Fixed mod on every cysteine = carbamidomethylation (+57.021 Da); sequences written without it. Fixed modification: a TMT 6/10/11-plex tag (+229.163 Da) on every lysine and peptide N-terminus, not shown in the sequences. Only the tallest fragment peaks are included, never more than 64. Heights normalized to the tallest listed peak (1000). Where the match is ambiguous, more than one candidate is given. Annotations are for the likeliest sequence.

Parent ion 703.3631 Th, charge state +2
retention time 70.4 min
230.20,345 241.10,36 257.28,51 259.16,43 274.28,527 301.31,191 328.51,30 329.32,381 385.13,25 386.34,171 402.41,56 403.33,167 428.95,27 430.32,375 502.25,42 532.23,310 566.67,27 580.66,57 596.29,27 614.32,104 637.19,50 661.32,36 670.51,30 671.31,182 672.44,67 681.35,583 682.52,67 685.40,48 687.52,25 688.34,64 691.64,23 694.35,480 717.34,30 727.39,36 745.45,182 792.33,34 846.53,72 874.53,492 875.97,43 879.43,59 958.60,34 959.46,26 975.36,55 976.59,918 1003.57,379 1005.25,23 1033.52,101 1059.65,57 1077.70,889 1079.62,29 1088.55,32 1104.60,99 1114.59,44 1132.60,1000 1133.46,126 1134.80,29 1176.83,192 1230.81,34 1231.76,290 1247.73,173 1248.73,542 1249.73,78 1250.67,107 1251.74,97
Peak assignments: 274.28 y2, 403.33 y3, 532.23 y4, 661.32 y5, 879.43 y7, 976.59 y8, 1077.70 y9, 329.32 b1, 430.32 b2, 614.32 b4, 745.45 b5, 874.53 b6, 1003.57 b7, 1132.60 b8, 1231.76 b9, 257.28 y2-NH3, 386.34 y3-NH3, 958.60 y8-H2O, 1059.65 y9-H2O, 727.39 b5-H2O, 1114.59 b8-H2O, 301.31 a1, 402.41 a2, 846.53 a6, 1104.60 a8, 694.35 precursor-H2O 2+, 1133.46 b8 isotope
Putative peptide: VTPSMEEEVR 0.99
Elemental formula: C56[13C]4H101N14[15N]O21S; Precursor mass error: -0.4 ppm; Taxon: Paratrimastix pyriformis; Measured neutral mass: 1404.712 Da; Order taken from the database: none

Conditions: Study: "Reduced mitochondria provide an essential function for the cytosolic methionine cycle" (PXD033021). Sample from Paratrimastix pyriformis. Experimental condition: material: cells; tmt channels: differential centrifugation subcellular fractions (LOPIT). Protease used: trypsin. Instrument: Orbitrap Fusion (fragmentation by CID). MS2 resolution: low (0.5 m/z tolerance).